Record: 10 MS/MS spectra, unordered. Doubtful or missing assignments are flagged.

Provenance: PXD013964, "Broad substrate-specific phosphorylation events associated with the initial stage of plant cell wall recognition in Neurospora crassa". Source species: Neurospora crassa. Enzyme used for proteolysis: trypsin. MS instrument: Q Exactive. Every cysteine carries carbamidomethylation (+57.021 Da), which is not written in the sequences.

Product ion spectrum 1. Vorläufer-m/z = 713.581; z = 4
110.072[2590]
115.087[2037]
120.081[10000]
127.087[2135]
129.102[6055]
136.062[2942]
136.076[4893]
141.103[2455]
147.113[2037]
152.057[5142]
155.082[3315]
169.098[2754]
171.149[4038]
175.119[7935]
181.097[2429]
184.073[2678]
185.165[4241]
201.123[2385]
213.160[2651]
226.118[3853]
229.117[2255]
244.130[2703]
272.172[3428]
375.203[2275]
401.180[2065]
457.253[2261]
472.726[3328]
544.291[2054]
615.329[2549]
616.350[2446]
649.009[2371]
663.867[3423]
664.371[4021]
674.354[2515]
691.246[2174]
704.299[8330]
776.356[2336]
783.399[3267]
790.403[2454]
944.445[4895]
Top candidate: AES(ph)PPPLPGIDDGMPGPAVELDASPANR isolated at M+1 (prob. 60%); other (prob. 40%)
Explained peaks: 175.12 y1, 457.25 y4, 544.29 y5, 615.33 y6, 674.35 b7-H3PO4

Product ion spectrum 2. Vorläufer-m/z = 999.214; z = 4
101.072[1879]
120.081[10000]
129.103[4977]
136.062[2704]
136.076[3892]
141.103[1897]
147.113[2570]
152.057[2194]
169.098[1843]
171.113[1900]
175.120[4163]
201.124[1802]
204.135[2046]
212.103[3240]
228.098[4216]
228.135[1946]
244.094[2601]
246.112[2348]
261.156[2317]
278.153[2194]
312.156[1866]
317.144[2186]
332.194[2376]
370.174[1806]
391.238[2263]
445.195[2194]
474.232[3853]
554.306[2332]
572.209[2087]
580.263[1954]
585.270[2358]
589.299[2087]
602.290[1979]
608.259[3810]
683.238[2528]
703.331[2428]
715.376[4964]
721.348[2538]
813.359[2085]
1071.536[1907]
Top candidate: SSAAADSIANSNINTTHLDPVDAAIMNQDQIIQTES(ph)R isolated at M+2 (prob. 25%); SSAAADSIANSNINTTHLDPVDAAIMNQDQIIQT(ph)ESR isolated at M+2 (prob. 20%); other (prob. 55%)
Positional isomers that this scan does not fully resolve.
Explained peaks for the first candidate: 101.07 immonium Q, 175.12 y1, 228.10 b3-H2O, 246.11 b3, 312.16 internal DPV, 317.14 b4, 370.17 b5-H2O, 474.23 y4-H3PO4, 572.21 y4, 585.27 y9(2+), 602.29 y5-H3PO4, 683.24 y5-NH3, 703.33 b8, 715.38 y6-H3PO4, 813.36 y6, 1071.54 y9-H3PO4

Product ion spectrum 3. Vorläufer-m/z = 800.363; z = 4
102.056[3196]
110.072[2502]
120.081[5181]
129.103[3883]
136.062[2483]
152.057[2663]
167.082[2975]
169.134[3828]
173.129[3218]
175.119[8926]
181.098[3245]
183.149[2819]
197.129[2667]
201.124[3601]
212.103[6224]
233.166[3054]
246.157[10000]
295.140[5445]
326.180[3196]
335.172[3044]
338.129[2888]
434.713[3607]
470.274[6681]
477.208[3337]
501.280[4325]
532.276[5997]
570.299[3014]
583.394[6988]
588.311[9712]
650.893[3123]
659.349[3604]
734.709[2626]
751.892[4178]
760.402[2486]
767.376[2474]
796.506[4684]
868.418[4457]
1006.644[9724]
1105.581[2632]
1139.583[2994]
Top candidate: IFPPAS(ph)PVTENDADHDSYLSAETASGTPAR isolated at M+2 (prob. 30%); IFPPASPVTENDADHDSYLS(ph)AETASGTPAR isolated at M+2 (prob. 15%); IFPPASPVTENDADHDS(ph)YLSAETASGTPAR isolated at M+2 (prob. 5%); IFPPASPVTENDADHDSY(ph)LSAETASGTPAR isolated at M+2 (prob. 5%); other (prob. 45%)
Positional isomers that this scan does not fully resolve.
Explained peaks for the first candidate: 102.06 immonium E, 110.07 immonium H, 120.08 immonium F, 175.12 y1, 233.17 a2, 246.16 y2, 326.18 y3-NH3, 501.28 y5, 570.30 y6-H2O, 588.31 y6, 659.35 y7, 760.40 y8

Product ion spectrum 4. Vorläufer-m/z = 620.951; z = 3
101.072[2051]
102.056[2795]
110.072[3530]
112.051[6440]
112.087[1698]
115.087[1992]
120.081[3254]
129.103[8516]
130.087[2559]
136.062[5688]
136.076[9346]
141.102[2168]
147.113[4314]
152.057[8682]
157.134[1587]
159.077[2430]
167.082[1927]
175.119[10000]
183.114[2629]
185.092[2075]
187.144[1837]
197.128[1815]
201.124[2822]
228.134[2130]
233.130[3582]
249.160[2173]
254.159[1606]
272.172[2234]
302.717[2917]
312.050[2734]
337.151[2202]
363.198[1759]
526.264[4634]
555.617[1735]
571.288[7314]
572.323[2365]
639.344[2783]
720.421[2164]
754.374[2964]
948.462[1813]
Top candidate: QPQLS(ph)ETEIDIYTSR isolated at M+1 (prob. 45%); QPQLSET(ph)EIDIYTSR isolated at M+1 (prob. 40%)
Positional isomers that this scan does not fully resolve.
Taxon: Neurospora crassa
Explained peaks for the first candidate: 101.07 a1, 102.06 immonium E, 112.09 immonium R-NH3, 136.08 immonium Y, 175.12 y1, 337.15 b3-NH3, 363.20 y3, 526.26 y4, 639.34 y5, 754.37 y6

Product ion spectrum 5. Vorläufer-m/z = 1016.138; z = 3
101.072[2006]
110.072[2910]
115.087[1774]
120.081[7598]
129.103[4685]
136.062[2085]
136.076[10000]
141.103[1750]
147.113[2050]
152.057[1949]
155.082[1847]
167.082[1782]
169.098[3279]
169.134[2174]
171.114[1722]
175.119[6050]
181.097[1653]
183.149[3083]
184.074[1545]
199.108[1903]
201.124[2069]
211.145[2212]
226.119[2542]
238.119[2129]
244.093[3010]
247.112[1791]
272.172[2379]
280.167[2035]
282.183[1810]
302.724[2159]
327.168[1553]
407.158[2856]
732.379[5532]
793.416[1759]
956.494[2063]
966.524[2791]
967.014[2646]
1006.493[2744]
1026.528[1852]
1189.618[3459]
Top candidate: QDYYPTQAS(ph)PTHIPQSAISRPMYSAR isolated at M+1 (prob. 70%); other (prob. 30%)
Explained peaks: 101.07 a1, 110.07 immonium H, 136.08 immonium Y, 175.12 y1, 244.09 b2, 327.17 internal PTQ, 407.16 b3, 732.38 y13(2+), 956.49 y17(2+), 1026.53 y19-H3PO4(2+), 1189.62 y22-H3PO4(2+)

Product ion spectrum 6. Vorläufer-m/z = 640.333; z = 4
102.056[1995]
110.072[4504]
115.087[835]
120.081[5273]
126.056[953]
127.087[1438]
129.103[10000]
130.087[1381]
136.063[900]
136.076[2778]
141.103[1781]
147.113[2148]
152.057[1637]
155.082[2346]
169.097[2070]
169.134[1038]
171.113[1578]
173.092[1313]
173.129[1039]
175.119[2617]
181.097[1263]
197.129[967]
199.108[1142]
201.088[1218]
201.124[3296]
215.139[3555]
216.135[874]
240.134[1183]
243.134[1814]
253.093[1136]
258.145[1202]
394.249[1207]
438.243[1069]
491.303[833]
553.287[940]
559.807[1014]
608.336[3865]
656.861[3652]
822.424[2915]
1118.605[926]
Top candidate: SKT(ph)PPVVASTPTPPPAKPTAPSHGR (prob. 35%); SKTPPVVAST(ph)PTPPPAKPTAPSHGR (prob. 25%); SKTPPVVAS(ph)TPTPPPAKPTAPSHGR (prob. 10%); SKTPPVVASTPT(ph)PPPAKPTAPSHGR (prob. 10%)
Positional isomers that this scan does not fully resolve.
Taxon: Neurospora crassa
Explained peaks for the first candidate: 110.07 immonium H, 175.12 y1, 199.11 b2-NH3, 216.14 b2, 240.13 internal VAS-H2O, 258.15 internal VAS, 394.25 internal PPAK, 438.24 y13(3+), 553.29 y5, 559.81 y11(2+), 608.34 y12(2+), 656.86 y13(2+), 822.42 y8, 1118.61 y11

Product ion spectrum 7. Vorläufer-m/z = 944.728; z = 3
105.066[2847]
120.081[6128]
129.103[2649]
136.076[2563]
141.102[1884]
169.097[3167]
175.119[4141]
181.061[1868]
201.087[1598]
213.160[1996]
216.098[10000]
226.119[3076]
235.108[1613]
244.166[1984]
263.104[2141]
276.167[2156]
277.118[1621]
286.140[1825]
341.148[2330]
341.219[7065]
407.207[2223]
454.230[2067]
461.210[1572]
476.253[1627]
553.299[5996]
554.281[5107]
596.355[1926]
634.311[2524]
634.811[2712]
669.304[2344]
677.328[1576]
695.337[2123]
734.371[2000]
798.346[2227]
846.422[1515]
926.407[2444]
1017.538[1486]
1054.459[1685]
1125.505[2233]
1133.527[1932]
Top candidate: VDAAT(ph)LPAYEAGS(ph)VAEAQQEDFMTR isolated at M+2 (prob. 70%); VDAAT(ph)LPAY(ph)EAGSVAEAQQEDFMTR isolated at M+2 (prob. 10%); VDAATLPAY(ph)EAGS(ph)VAEAQQEDFMTR isolated at M+2 (prob. 10%)
Positional isomers that this scan does not fully resolve.
Taxon: Neurospora crassa
Explained peaks for the first candidate: 120.08 immonium F, 136.08 immonium Y, 175.12 y1, 276.17 y2, 286.14 b3, 407.21 y3, 553.30 b6-H3PO4, 554.28 y4, 669.30 y5, 798.35 y6, 926.41 y7, 1054.46 y8, 1125.51 y9

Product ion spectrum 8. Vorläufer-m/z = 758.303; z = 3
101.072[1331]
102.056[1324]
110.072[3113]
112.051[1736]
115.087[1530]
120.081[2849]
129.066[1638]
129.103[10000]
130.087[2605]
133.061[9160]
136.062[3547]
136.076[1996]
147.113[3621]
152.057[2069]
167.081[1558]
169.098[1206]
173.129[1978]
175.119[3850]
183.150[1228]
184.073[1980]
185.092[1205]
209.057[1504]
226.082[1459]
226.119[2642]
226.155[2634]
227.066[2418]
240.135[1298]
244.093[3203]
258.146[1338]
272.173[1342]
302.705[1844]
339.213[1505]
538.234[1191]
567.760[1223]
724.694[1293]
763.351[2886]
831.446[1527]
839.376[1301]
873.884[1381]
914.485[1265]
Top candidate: DQPSS(ph)PRDECEKPQMMEK isolated at M+1 (prob. 85%); other (prob. 15%)
Taxon: Neurospora crassa
Explained peaks: 101.07 immonium Q, 102.06 immonium E, 129.10 y1-H2O, 130.09 y1-NH3, 147.11 y1, 226.08 b2-H2O, 227.07 b2-NH3, 244.09 b2, 258.15 y2-H2O, 538.23 y4, 763.35 y6, 839.38 y13(2+), 873.88 y14-H3PO4(2+)

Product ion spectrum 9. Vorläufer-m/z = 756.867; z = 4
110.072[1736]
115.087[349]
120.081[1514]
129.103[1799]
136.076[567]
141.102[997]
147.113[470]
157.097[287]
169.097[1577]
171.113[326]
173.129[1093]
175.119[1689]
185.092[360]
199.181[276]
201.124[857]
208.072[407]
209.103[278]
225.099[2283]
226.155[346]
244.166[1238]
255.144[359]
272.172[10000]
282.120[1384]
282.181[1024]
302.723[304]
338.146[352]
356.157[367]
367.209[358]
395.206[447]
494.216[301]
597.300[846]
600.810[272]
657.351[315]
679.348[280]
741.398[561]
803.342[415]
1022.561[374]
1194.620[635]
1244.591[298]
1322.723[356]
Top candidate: LSPALIAEHGKDIQHAPGSNPSSGFST(ph)PK isolated at M+1 (prob. 25%); LSPALIAEHGKDIQHAPGSNPSSGFS(ph)TPK isolated at M+1 (prob. 10%); LSPALIAEHGKDIQ(deam)HAPGSNPSS(ph)GFSTPK (prob. 10%); LSPALIAEHGKDIQHAPGSNPSS(ph)GFSTPK isolated at M+1 (prob. 10%); other (prob. 45%)
Explained peaks for the first candidate: 110.07 immonium H, 120.08 immonium F, 129.10 y1-H2O, 147.11 y1, 173.13 a2, 201.12 b2, 226.16 y2-H2O, 244.17 y2, 282.18 internal PAL, 338.15 internal AEH, 356.16 internal PGSN, 494.22 y9(2+), 803.34 y7, 1244.59 y13-H3PO4

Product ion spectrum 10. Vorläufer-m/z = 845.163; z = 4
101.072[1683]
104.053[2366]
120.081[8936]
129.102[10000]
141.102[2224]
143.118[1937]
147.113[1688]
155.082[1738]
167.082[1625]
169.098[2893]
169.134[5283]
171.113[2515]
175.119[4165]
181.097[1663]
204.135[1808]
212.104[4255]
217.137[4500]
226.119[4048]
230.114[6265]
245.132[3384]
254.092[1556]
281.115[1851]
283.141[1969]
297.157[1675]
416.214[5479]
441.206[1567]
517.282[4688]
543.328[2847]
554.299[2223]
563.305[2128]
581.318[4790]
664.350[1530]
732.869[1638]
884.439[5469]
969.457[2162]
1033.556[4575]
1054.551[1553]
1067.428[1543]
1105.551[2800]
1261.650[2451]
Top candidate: S(ph)GSLNINPNPAGPGAAPTM(ox)IASPMPGGQLPATHR isolated at M+2 (prob. 30%); SGS(ph)LNINPNPAGPGAAPTM(ox)IASPMPGGQLPATHR isolated at M+2 (prob. 25%); other (prob. 45%)
Positional isomers that this scan does not fully resolve.
Explained peaks for the first candidate: 101.07 immonium Q, 104.05 immonium M, 175.12 y1, 212.10 internal GPG, 226.12 internal PAG, 283.14 internal NPA, 297.16 internal PGAA, 441.21 b5-H3PO4, 517.28 y10(2+), 554.30 b6-H3PO4, 563.31 y5-H2O, 581.32 y5, 1033.56 y10, 1261.65 y12